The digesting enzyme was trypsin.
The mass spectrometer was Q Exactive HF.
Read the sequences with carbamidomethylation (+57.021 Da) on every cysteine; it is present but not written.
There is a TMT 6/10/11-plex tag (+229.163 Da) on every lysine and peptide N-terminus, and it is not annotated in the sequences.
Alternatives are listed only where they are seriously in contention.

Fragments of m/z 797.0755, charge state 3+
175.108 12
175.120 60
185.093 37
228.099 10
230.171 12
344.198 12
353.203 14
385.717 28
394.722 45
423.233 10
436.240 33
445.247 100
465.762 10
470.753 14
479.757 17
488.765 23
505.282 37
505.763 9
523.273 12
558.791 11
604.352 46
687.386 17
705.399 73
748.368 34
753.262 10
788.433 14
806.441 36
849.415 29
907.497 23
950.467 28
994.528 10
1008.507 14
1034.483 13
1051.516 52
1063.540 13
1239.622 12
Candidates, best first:
1. STSVTTTSSASVTTTSNASGR[Deamidated]R: 95%
Molecular formula: C91[13C]4H166N29[15N]O41
Calculated mass: 2388.1931 Da
Precursor mass error: +4.8 ppm
Intensity explained: 55%
Precursor neutral mass: 2388.205 Da
Residues whose order the peaks leave open: S1-S3, S9-S11, S16-R21
Matched peaks: y1 175.120, tag ion 230.171, b3 505.282, b4 604.352, b5-H2O 687.386, b5 705.399, y7 748.368, b6-H2O 788.433, b6 806.441, y8 849.415, b7 907.497, y9 950.467, b8 994.528, y10-NH3 1034.483, y10 1051.516, b9-H2O 1063.540, b11 1239.622